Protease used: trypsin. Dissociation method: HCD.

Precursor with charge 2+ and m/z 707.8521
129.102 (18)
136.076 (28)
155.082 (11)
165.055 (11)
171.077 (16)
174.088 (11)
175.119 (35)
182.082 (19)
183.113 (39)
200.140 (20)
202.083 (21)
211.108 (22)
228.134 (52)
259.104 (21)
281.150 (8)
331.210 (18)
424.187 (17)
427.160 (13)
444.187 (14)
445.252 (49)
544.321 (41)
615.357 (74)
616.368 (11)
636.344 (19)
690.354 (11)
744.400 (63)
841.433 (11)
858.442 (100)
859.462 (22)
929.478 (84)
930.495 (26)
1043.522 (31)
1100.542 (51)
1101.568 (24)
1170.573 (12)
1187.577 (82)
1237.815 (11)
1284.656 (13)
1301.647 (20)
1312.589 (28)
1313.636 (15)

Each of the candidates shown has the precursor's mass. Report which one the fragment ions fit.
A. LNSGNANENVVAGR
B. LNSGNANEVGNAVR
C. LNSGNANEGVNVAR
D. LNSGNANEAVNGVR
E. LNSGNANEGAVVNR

LNSGNANEAVNGVR, candidate D.

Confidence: confident
Fragment annotation:
* 175.12 = y1
* 331.21 = y3
* 445.25 = y4
* 544.32 = y5
* 615.36 = y6
* 744.40 = y7
* 858.44 = y8
* 929.48 = y9
* 1043.52 = y10
* 1100.54 = y11
* 1187.58 = y12
* 228.13 = b2
* 211.11 = b2-17
* 200.14 = a2
* 174.09 = internal NS-28
* 202.08 = internal NS
* 259.10 = internal NSG